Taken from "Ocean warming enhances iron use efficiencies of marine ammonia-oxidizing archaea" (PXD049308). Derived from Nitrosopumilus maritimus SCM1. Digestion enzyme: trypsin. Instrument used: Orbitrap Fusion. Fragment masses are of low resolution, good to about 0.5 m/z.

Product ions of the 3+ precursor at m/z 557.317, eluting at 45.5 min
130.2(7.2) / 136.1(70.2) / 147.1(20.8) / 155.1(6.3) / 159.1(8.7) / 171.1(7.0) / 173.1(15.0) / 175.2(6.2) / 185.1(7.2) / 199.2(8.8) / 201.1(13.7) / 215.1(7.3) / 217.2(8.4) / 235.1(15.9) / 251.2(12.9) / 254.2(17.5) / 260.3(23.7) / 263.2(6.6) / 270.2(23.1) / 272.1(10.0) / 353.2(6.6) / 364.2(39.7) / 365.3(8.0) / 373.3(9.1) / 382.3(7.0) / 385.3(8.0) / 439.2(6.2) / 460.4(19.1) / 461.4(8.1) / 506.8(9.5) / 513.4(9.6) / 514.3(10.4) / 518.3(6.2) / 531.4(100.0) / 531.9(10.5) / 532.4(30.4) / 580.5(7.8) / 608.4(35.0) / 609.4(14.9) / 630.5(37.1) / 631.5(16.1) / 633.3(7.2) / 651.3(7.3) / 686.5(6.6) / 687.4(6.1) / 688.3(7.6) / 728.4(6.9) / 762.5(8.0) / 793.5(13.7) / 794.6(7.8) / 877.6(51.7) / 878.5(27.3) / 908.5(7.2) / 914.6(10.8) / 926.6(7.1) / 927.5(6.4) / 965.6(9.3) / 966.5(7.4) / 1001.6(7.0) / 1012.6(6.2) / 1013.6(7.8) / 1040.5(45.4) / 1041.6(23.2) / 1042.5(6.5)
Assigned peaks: y1 at 147.1; y2 at 260.3; y3 at 373.3; y4 at 460.4; y5 at 531.4; y6 at 630.5; y7 at 793.5; y8 at 908.5; y9 at 965.6; y10^2+ at 531.9; b3 at 364.2; b5 at 608.4; b6^2+ at 353.2; b7 at 762.5; b8 at 877.6; b8^2+ at 439.2; b9 at 1040.5; y1-17 at 130.2; y5-18 at 513.4; y5-17 at 514.3; a2 at 199.2; Imm-Y at 136.1; b3 M+1 at 365.3; b5 M+1 at 609.4; y6 M+1 at 631.5; y7 M+1 at 794.6; b8 M+1 at 878.5; b9 M+1 at 1041.6
Candidate: LLHPFPGDYVASLLK
Assignment confidence: almost certain, 99%
Elemental formula: C81H124N18O20 | Calculated mass: 1668.9239 Da | Bonds covered: 11 of 14 | Protein's organism: Nitrosopumilus maritimus | Order not fixed by the main ion series: L1-H3, P4-F5